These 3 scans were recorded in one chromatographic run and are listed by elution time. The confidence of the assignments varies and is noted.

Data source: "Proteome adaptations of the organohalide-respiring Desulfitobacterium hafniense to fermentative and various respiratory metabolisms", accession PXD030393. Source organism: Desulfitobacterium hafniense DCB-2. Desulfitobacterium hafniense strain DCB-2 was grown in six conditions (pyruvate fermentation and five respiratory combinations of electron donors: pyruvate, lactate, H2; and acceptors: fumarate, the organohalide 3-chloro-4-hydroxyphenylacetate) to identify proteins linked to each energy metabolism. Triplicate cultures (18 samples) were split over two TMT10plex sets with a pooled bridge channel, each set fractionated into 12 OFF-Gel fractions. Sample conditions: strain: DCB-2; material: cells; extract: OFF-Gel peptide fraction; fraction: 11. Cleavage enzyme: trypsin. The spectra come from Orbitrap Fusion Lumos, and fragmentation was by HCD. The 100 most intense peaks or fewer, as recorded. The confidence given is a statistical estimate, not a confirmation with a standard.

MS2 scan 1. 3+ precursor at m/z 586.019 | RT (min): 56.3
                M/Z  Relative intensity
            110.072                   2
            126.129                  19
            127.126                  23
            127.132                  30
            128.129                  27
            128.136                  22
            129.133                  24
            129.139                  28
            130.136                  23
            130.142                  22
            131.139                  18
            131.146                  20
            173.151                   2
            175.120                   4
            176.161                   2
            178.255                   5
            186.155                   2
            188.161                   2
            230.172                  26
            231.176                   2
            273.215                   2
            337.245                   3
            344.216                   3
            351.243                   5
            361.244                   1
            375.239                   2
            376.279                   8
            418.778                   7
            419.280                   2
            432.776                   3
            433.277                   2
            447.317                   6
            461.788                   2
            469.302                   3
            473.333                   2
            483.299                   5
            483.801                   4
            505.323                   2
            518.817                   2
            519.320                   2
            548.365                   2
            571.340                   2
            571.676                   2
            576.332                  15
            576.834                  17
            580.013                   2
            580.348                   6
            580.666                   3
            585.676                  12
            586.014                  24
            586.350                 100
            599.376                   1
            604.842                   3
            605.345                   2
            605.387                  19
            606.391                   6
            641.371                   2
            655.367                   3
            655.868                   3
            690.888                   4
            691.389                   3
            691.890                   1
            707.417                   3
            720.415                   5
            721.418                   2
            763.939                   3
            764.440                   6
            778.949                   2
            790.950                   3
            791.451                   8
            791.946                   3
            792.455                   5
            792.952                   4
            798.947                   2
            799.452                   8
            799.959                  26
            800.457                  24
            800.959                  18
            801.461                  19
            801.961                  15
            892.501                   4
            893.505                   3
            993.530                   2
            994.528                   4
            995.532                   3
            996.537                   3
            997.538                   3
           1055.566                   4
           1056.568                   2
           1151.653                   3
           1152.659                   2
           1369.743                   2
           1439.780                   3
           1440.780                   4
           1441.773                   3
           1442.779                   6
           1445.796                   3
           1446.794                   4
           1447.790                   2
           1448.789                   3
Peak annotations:
376.279 → y1 +K(+229.16)
447.317 → y2 +A
548.365 → y3 +T
605.387 → y4 +G
720.415 → y5 +D
791.451 → y6 +A
892.501 → y7 +T
1055.566 → y8 +Y
344.216 → b1 +(+229.16)-N
351.243 → b2^2 +K(+229.16)
432.776 → b3^2 +Y
483.299 → b4^2 +T
518.817 → b5^2 +A
1151.653 → b6 +D
576.332 → b6^2
604.842 → b7^2 +G
655.367 → b8^2 +T
690.888 → b9^2 +A
580.013 → parent-H2O^3
580.348 → parent-NH3^3
586.014 → parent^3
230.172 → intact tag
126.129 → reporter ion
127.126 → reporter ion
127.132 → reporter ion
128.129 → reporter ion
128.136 → reporter ion
129.133 → reporter ion
129.139 → reporter ion
130.136 → reporter ion
130.142 → reporter ion
131.139 → reporter ion
131.146 → reporter ion
231.176 → intact tag M+1
433.277 → b3^2 M+1
483.801 → b4^2 M+1
519.320 → b5^2 M+1
576.834 → b6^2 M+1
605.345 → b7^2 M+1
606.391 → y4 M+1
655.868 → b8^2 M+1
691.389 → b9^2 M+1
691.890 → b9^2 M+2
721.418 → y5 M+1
792.455 → y6 M+1
893.505 → y7 M+1
1056.568 → y8 M+1
1152.659 → b6 M+1
Assignment: (+229.16)-NK(+229.16)YTADGTAK(+229.16)
Est. probability: 99%
Competing matches: nothing close

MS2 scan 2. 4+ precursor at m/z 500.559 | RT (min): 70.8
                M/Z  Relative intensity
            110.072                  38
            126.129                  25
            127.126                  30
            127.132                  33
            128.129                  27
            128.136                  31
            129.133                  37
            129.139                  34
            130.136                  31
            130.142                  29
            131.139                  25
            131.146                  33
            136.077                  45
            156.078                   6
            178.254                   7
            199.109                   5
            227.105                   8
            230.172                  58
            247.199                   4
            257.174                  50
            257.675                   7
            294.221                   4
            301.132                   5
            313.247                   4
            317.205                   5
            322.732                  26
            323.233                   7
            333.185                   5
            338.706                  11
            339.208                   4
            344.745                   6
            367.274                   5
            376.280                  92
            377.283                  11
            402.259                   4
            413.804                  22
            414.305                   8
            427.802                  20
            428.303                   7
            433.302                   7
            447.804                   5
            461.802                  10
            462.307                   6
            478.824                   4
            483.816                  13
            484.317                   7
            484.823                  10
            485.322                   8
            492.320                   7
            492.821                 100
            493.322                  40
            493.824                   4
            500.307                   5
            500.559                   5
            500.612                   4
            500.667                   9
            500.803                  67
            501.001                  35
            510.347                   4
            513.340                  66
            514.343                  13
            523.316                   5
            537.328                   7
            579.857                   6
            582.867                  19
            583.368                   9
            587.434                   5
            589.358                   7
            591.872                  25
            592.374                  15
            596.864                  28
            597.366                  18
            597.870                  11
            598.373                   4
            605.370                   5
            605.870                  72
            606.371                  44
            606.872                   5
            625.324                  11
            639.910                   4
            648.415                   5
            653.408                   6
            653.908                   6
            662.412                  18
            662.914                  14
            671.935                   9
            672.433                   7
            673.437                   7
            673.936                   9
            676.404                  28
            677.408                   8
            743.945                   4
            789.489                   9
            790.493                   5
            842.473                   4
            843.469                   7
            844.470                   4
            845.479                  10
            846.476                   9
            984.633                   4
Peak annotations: -
Assignment: none found

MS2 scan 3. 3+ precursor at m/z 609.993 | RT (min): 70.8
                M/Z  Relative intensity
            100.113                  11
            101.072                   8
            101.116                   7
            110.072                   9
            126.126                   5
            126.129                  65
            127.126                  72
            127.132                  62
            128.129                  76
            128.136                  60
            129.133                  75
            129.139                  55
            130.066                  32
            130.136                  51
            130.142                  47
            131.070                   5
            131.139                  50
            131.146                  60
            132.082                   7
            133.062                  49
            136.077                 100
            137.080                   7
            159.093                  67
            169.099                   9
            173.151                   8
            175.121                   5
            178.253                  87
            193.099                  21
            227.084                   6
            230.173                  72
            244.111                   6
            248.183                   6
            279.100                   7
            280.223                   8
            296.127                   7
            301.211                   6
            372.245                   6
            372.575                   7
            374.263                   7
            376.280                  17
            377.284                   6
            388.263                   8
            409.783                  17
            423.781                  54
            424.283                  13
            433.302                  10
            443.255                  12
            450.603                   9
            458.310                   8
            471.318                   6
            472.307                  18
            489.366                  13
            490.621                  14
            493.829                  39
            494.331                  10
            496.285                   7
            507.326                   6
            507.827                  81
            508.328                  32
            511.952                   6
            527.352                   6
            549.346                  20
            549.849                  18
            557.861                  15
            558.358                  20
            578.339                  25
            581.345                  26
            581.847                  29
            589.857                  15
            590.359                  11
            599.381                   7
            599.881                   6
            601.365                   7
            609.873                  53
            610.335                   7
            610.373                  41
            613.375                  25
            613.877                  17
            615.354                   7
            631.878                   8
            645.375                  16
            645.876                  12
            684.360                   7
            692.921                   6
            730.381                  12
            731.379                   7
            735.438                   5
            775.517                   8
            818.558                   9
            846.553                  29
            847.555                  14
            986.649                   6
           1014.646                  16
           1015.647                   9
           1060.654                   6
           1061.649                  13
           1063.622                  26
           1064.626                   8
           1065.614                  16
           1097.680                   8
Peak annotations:
133.062 → y1 +N
296.127 → y2 +Y
775.517 → b3 +(+229.16)-K(+229.16)ST
388.263 → b3^2
846.553 → b4 +A
423.781 → b4^2
472.307 → b5^2 +P
1014.646 → b6 +A
507.827 → b6^2
581.345 → b7^2 +M(+15.99)
645.375 → b8^2 +Q
279.100 → y2-NH3
1097.680 → b7-CH4SO
818.558 → a4
986.649 → a6
101.072 → imm Q
136.077 → imm Y
159.093 → imm W
230.173 → intact tag
126.126 → reporter ion
126.129 → reporter ion
127.126 → reporter ion
127.132 → reporter ion
128.129 → reporter ion
128.136 → reporter ion
129.133 → reporter ion
129.139 → reporter ion
130.136 → reporter ion
130.142 → reporter ion
131.139 → reporter ion
131.146 → reporter ion
137.080 → imm Y M+1
424.283 → b4^2 M+1
508.328 → b6^2 M+1
581.847 → b7^2 M+1
645.876 → b8^2 M+1
847.555 → b4 M+1
1015.647 → b6 M+1
Assignment: (+229.16)-K(+229.16)STAPAM(+15.99)QWGYN
Est. probability: 99%
Competing matches: nothing close